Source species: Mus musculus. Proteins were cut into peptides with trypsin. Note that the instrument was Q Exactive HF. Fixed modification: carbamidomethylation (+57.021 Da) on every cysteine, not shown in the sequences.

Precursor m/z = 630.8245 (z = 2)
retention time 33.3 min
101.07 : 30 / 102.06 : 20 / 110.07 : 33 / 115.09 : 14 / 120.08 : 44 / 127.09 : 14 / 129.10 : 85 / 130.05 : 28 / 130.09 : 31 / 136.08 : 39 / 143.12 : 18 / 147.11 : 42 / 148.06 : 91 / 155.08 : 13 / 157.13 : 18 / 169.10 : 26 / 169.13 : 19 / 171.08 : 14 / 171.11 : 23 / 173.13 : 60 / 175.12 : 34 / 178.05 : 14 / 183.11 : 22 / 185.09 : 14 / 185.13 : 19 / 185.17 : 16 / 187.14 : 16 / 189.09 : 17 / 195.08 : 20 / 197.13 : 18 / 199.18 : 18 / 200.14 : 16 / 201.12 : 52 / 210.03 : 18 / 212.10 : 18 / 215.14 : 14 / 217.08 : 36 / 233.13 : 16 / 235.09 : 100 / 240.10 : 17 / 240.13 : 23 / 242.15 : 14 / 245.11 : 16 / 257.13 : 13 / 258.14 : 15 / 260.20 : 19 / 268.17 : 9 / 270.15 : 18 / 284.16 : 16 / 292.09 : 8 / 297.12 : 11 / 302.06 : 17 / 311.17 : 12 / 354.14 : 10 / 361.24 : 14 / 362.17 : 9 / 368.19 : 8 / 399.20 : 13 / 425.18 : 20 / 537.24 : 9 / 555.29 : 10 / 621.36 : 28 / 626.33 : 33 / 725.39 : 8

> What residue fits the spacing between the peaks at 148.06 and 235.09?
gap=87.03; residue=serine (S); residue mass=87.03

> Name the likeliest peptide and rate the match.
LAQQNAVTSLSE
Reliability: 0.99

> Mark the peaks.
m/z 235.09: y2
m/z 148.06: y1
m/z 217.08: y2-H2O
m/z 626.33: b6
m/z 101.07: imm(Q)
m/z 130.05: y1-H2O
m/z 102.06: imm(E)
m/z 185.13: b2
m/z 157.13: a2
m/z 555.29: b5
m/z 725.39: b7

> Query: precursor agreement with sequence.
Error in ppm: -1.0 (calculated m/z 630.8251).